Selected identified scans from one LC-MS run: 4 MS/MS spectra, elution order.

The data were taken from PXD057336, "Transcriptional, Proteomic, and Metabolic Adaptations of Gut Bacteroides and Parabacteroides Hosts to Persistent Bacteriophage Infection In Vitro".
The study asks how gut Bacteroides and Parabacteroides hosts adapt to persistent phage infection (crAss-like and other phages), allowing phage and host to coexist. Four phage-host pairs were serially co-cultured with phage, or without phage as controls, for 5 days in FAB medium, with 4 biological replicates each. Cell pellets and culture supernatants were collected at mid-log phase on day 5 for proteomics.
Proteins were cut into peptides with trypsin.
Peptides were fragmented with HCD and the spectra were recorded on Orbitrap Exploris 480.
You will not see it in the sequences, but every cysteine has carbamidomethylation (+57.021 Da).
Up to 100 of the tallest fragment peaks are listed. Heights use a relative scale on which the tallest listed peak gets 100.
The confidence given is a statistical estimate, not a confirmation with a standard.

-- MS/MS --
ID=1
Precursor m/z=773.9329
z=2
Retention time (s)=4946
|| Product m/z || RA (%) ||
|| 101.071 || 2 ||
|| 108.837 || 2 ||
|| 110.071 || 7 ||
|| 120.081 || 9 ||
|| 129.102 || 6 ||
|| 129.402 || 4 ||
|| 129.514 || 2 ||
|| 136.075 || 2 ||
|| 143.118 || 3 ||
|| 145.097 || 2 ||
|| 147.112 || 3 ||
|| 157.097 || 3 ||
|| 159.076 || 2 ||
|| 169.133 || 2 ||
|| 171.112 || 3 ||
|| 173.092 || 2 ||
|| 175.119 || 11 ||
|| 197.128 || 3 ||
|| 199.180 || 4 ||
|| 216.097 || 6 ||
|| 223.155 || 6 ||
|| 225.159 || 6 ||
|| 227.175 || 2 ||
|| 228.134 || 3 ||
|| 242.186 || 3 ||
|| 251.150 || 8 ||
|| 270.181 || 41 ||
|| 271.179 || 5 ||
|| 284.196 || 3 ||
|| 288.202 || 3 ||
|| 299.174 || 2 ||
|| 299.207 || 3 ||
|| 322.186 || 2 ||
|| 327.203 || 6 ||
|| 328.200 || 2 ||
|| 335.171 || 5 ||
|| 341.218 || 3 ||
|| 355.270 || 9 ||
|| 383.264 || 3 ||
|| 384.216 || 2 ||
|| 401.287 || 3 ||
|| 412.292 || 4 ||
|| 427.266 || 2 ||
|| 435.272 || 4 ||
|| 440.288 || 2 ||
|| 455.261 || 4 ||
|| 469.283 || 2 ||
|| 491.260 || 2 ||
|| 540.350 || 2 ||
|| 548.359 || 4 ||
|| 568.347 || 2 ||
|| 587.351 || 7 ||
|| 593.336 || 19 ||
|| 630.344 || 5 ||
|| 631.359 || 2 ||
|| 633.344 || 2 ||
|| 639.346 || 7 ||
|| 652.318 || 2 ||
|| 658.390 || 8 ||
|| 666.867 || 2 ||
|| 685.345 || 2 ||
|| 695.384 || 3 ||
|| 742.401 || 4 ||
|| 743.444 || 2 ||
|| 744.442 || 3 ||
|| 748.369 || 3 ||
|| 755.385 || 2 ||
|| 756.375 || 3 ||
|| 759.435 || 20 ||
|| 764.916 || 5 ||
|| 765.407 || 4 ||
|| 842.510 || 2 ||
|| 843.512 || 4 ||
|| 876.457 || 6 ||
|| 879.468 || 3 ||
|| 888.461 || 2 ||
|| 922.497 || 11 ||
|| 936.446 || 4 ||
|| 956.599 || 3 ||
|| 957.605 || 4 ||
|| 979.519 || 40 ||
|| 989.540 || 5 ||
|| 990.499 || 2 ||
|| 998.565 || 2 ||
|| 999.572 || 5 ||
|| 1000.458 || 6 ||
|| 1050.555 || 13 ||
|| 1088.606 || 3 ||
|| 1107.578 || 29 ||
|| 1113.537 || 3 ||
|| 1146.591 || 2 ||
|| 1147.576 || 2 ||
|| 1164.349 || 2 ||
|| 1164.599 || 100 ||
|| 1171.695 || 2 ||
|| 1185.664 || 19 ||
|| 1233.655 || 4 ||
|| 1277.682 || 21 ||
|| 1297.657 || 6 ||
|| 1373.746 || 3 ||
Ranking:
  VGIIGGAGYTAGELIR (99%)
Ions assigned: 129.102 is a2; 136.075 is Imm-Y; 143.118 is internal-GI-CO; 145.097 is internal-TA-CO; 157.097 is b2; 171.112 is internal-GI; 173.092 is internal-TA; 175.119 is y1; 199.180 is internal-II-CO; 227.175 is internal-II; 228.134 is internal-IGG; 242.186 is a3; 270.181 is b3; 271.179 is y2-NH3; 284.196 is internal-GII; 288.202 is y2; 341.218 is internal-GIIG; 355.270 is a4; 383.264 is b4; 401.287 is y3; 412.292 is a5; 440.288 is b5; 540.350 is a7; 568.347 is b7; 587.351 is y5; 630.344 is y13-H2O²⁺; 639.346 is y13²⁺; 658.390 is y6; 742.401 is y7-NH3; 759.435 is y7; 922.497 is y8; 979.519 is y9; 1050.555 is y10; 1107.578 is y11; 1147.576 is y12-NH3; 1164.599 is y12; 1277.682 is y13; 1373.746 is y14-NH3
Apparently also in the isolation window: SAGFPVIKDLMVDR, 2+, precursor 774.42. Ions: 159.076 is b2; 216.097 is b3; 748.369 is y6; 876.457 is y7; 989.540 is y8; 1088.606 is y9; 1185.664 is y10

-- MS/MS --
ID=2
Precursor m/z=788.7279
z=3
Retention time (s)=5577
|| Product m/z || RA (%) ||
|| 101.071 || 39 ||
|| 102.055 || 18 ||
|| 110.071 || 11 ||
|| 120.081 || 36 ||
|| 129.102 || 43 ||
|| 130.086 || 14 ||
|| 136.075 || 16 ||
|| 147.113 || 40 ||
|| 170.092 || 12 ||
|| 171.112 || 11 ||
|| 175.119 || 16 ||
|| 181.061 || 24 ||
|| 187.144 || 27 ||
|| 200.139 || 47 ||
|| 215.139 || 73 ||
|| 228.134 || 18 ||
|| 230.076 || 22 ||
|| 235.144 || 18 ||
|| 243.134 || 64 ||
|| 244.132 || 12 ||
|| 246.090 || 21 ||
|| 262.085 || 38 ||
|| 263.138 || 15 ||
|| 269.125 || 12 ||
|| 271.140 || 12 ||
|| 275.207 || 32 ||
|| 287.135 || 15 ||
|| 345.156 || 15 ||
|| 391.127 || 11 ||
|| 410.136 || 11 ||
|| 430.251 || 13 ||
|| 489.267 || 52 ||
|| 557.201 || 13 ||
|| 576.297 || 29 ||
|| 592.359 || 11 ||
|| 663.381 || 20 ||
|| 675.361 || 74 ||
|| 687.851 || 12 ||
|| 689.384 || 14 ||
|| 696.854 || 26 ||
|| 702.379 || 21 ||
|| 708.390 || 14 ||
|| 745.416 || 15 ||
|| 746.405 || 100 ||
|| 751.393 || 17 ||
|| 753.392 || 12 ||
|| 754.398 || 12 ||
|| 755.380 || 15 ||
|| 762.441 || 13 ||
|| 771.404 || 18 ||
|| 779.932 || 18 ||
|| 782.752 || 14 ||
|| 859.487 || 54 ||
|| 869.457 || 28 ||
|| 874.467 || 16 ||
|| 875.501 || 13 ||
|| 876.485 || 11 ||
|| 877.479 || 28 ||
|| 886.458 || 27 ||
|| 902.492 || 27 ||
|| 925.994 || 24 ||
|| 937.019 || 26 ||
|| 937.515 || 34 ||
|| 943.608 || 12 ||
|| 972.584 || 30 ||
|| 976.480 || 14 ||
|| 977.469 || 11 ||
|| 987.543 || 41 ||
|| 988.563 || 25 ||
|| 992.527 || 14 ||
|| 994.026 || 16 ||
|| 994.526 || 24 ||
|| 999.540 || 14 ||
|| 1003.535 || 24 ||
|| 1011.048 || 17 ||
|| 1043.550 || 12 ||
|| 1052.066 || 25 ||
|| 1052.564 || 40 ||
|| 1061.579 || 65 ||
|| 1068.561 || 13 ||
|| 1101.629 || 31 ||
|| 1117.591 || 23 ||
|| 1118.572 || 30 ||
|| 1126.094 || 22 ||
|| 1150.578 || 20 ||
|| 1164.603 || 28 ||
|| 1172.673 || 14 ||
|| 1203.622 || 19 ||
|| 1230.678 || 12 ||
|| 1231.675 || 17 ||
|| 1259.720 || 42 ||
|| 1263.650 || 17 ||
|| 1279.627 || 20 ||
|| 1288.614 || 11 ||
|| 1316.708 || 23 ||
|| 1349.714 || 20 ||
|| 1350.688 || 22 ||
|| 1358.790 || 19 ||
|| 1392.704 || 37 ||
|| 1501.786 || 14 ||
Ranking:
  NM(+15.99)ETGEQSLVSAEELIQTLKK (90%)
Ions assigned: 101.071 is Imm-Q; 102.055 is Imm-E; 129.102 is y1-H2O; 130.086 is y1-NH3; 147.113 is y1; 262.085 is b2; 275.207 is y2; 391.127 is b3; 937.019 is y17²⁺; 937.515 is y17²⁺ isotope; 987.543 is y18²⁺; 1043.550 is y19-NH3²⁺; 1052.066 is y19²⁺; 1052.564 is y19²⁺ isotope; 1172.673 is y10; 1259.720 is y11; 1358.790 is y12
Apparently also in the isolation window: IETGIIHVGDEVEILGLGEDKK, 3+, precursor 788.76. Ions: 243.134 is b2; 576.297 is y5; 689.384 is y6; 746.405 is y7; 859.487 is y8; 1263.650 is b12; 1392.704 is b13

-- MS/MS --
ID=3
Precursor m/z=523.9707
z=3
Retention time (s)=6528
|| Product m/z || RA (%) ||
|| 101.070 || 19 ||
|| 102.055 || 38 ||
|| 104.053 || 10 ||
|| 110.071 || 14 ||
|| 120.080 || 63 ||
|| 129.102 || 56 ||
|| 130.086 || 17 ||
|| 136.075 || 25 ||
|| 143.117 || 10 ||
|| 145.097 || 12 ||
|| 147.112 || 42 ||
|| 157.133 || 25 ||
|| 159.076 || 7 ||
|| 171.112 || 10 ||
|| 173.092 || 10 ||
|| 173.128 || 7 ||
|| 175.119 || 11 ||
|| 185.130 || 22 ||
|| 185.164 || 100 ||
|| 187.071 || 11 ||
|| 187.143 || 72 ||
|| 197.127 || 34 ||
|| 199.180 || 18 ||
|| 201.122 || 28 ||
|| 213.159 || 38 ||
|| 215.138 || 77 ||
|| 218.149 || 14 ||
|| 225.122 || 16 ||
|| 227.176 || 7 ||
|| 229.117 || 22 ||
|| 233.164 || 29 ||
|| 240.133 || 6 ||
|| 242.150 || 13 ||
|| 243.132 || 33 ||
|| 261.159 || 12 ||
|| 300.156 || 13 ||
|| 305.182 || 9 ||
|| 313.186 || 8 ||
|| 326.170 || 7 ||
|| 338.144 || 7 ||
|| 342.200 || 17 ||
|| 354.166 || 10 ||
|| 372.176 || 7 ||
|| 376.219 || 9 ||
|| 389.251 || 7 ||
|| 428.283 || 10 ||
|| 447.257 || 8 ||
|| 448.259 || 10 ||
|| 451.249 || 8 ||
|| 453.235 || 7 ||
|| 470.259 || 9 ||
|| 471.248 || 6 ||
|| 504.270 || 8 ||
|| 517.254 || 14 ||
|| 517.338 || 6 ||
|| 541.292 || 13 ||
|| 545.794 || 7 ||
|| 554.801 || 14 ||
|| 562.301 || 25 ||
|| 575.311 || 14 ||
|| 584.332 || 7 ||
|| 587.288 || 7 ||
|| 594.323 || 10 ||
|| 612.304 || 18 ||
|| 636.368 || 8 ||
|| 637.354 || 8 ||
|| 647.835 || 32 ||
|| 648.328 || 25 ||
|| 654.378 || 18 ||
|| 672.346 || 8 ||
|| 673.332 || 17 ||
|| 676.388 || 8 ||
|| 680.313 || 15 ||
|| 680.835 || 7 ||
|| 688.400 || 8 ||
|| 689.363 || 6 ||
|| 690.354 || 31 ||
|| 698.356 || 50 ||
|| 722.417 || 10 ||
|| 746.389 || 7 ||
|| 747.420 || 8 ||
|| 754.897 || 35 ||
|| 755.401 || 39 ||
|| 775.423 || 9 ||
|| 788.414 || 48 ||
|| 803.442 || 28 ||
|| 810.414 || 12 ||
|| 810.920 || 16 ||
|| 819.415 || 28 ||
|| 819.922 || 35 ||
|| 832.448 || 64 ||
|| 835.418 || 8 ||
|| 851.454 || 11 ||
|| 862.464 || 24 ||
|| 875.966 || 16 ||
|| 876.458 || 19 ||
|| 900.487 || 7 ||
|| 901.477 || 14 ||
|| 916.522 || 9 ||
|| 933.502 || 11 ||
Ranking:
  QLIDLALLQNGMLK (90%)
Ions assigned: 101.070 is a1; 104.053 is Imm-M; 129.102 is y1-H2O; 130.086 is y1-NH3; 147.112 is y1; 225.122 is b2-NH3; 242.150 is b2; 448.259 is y4; 453.235 is b4-NH3; 470.259 is b4; 562.301 is y5; 636.368 is b6-H2O; 637.354 is b6-NH3; 654.378 is b6; 673.332 is y6-NH3; 690.354 is y6; 803.442 is y7; 916.522 is y8
Apparently also in the isolation window: IVELELTADEKEKFAASAK, 4+, precursor 523.78. Ions: 213.159 is b2; 218.149 is y2; 305.182 is y3; 342.200 is b3; 376.219 is y4; 447.257 is y5; 594.323 is y6; 722.417 is y7; 851.454 is y8

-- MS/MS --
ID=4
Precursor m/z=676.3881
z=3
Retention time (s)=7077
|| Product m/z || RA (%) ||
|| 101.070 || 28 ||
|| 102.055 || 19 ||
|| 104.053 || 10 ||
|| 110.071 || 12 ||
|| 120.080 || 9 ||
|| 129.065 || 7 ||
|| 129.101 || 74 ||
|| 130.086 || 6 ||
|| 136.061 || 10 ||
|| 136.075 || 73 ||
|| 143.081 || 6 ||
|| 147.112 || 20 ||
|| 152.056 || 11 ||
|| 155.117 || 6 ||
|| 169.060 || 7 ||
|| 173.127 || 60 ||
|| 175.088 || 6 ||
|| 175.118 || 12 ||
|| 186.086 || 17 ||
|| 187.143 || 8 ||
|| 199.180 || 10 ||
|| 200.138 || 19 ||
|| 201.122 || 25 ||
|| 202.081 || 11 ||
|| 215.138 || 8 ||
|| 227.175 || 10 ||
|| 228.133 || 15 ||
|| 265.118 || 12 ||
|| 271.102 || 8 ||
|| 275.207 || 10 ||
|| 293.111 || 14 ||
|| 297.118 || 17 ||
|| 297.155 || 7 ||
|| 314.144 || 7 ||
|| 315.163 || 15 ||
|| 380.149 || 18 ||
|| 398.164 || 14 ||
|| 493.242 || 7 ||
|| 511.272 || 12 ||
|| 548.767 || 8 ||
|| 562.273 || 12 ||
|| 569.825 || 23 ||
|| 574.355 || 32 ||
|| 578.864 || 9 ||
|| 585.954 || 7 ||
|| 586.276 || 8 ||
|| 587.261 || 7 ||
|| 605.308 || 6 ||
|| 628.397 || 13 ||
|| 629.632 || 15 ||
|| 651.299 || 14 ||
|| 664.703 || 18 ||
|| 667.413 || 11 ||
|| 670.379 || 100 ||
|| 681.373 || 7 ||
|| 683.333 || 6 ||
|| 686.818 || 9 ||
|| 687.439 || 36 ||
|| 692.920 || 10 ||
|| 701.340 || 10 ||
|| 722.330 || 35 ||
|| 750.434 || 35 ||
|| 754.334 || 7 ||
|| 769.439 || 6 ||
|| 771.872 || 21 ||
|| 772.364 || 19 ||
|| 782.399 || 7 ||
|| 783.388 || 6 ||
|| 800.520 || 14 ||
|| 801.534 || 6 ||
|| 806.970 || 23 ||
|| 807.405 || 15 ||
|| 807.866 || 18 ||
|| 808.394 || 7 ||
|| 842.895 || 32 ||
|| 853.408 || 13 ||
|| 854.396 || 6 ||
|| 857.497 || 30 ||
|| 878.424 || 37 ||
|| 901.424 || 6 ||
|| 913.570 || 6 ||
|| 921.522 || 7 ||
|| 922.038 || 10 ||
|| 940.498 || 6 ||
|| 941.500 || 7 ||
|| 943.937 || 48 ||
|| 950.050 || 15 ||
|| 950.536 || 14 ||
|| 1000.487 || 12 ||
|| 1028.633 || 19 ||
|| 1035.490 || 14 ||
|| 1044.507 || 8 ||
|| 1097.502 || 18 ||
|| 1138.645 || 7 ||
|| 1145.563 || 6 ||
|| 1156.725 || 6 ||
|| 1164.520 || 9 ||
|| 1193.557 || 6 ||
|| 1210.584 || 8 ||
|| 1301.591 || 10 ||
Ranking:
  QGQTLDEVKDLLLGELKK (90%)
Ions assigned: 101.070 is a1; 102.055 is Imm-E; 129.101 is y1-H2O; 130.086 is y1-NH3; 147.112 is y1; 169.060 is b2-NH3; 186.086 is b2; 275.207 is y2; 297.118 is b3-NH3; 314.144 is b3; 398.164 is b4-NH3; 548.767 is b10-H2O²⁺; 574.355 is y5; 578.864 is y10²⁺; 605.308 is b11-H2O²⁺; 628.397 is y11²⁺; 670.379 is precursor-H2O³⁺; 687.439 is y6; 692.920 is y12²⁺; 750.434 is y13²⁺; 754.334 is b7-H2O; 800.520 is y7; 806.970 is y14²⁺; 853.408 is b8-H2O; 854.396 is b8-NH3; 857.497 is y15²⁺; 921.522 is y16²⁺; 950.050 is y17²⁺; 1028.633 is y9; 1097.502 is b10-NH3; 1156.725 is y10; 1210.584 is b11-NH3
Apparently also in the isolation window: TVNLSEGVYESNSIMAAAVAAHECGHAVQHAR, 5+, precursor 676.72. Ions: 175.118 is y1; 201.122 is b2; 315.163 is b3; 511.272 is y4; 681.373 is y6; 701.340 is b7; 1035.490 is y9; 1164.520 is y10; 1301.591 is y11